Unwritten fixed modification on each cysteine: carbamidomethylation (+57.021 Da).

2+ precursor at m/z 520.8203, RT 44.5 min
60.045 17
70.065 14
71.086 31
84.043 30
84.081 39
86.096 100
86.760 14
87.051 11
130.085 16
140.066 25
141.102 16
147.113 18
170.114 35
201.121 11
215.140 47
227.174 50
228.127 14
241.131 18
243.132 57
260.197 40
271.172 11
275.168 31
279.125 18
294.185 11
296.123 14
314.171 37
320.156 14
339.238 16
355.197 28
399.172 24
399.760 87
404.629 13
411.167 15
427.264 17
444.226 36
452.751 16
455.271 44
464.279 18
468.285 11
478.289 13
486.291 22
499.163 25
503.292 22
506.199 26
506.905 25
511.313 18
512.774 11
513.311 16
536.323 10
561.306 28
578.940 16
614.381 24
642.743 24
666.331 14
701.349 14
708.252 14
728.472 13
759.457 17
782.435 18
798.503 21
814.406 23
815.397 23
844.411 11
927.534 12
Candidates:
- LEALKPELK [99%]
Modified residues: none | Monoisotopic mass: 1039.6277 Da | Intensity explained: 43% | From protein: Malate dehydrogenase (L484_015952, W9QNR6) | Stretches of unproven order: P6-E7
Peaks accounted for: immonium L/I at 86.096; y7^2 at 399.760; b2 at 243.132; a2 at 215.140; y8-H2O^2 at 455.271; y2 at 260.197; immonium K-NH3 at 84.081; b3 at 314.171; int KPE at 355.197; y5 at 614.381; y4 at 486.291; y7 at 798.503; y8^2 at 464.279; y1 at 147.113; int LKP at 339.238; y1-NH3 at 130.085; immonium P at 70.065; y8 at 927.534; y4-H2O at 468.285

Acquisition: Species: Morus alba. Conditions of this sample: material: suspension culture cells; extract: total protein, phenol extraction, tryptic digest. Proteolytic enzyme: trypsin. Data were collected with CID fragmentation on 6550 iFunnel Q-TOF LC/MS.